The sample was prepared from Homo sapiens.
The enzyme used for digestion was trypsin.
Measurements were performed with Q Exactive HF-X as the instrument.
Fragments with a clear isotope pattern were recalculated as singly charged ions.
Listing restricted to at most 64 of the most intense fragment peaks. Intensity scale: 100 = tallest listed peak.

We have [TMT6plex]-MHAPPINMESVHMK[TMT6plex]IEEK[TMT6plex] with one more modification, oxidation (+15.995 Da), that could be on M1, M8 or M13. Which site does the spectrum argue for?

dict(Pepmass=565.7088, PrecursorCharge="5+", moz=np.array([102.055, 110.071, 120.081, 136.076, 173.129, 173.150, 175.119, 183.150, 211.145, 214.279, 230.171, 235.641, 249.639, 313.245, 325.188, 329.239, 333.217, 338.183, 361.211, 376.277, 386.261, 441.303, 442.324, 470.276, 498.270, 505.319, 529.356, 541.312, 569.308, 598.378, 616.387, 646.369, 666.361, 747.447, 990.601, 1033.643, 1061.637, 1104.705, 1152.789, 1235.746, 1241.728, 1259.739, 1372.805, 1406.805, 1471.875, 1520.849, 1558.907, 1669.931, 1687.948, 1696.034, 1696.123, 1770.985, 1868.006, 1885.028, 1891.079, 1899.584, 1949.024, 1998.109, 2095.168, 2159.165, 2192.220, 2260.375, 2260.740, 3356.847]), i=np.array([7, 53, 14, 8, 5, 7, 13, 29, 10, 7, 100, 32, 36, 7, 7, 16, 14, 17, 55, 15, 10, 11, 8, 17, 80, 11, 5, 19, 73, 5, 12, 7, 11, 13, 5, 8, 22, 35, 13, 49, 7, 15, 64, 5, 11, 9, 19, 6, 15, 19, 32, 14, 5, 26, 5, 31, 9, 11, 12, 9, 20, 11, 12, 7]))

A modification at M8 accounts for y6 at 1235.746, y7 at 1372.805 and y9 at 1558.907, whereas one at M13 does not. Fits M8, not M1: b1 at 361.211, b2 at 498.270 and b3 at 569.308. [TMT6plex]-MHAPPINM[Oxidation]ESVHMK[TMT6plex]IEEK[TMT6plex], with M8 as the site.

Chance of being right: 99%
Fragment annotation: 376.277 = y1 | 505.319 = y2 | 747.447 = y4 | 1104.705 = y5 | 1235.746 = y6 | 1372.805 = y7 | 1471.875 = y8 | 1558.907 = y9 | 1687.948 = y10 | 1949.024 = y12 | 2159.165 = y14 | 361.211 = b1 | 498.270 = b2 | 249.639 = b2^2+ | 569.308 = b3 | 666.361 = b4 | 1669.931 = y10-H2O | 1770.985 = y11-CH4SO | 1885.028 = y12-CH4SO | 1998.109 = y13-CH4SO | 2095.168 = y14-CH4SO | 2192.220 = y15-CH4SO | 333.217 = a1 | 470.276 = a2 | 541.312 = a3 | 183.150 = internal PI-CO | 211.145 = internal PI | 325.188 = internal PIN | 102.055 = immonium E | 110.071 = immonium H | 230.171 = tag ion